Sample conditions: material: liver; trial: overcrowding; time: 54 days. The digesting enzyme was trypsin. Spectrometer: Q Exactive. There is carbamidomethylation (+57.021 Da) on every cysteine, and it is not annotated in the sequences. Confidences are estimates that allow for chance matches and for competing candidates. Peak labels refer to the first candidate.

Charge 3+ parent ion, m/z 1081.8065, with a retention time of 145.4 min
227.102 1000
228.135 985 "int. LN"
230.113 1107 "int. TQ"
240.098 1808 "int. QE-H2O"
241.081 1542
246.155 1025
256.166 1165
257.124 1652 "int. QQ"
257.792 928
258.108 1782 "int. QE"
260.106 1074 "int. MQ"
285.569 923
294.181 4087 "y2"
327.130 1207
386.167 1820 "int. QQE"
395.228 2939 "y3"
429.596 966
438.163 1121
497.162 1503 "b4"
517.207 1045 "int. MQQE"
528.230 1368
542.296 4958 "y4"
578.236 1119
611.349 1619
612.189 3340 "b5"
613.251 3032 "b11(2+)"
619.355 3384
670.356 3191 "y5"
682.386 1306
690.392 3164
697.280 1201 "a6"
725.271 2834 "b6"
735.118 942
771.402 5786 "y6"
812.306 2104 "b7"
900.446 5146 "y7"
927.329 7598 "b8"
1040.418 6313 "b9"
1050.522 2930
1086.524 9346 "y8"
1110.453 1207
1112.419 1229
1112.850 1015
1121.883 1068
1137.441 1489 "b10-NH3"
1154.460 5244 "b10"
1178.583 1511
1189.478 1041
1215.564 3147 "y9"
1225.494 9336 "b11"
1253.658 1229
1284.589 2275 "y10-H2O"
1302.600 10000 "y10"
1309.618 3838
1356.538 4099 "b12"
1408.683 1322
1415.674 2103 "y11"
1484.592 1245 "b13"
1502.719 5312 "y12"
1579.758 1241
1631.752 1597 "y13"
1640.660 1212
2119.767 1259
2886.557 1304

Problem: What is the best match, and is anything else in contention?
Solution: DEHDDLSDLNAMQQESLSEWETQFTFK
Confidence: 0.99
Probable second peptide in the scan: AALAAGGVAPELVNSVIMGNVMQSSADAPYIAR, charge 3, m/z 1081.89; its peaks: 246.155 y2, 256.166 b3, 611.349 b8, 619.355 y5, 682.386 b9, 690.392 y6, 1050.522 y10, 1178.583 y11, 1309.618 y12, 1408.683 y13, 1579.758 y15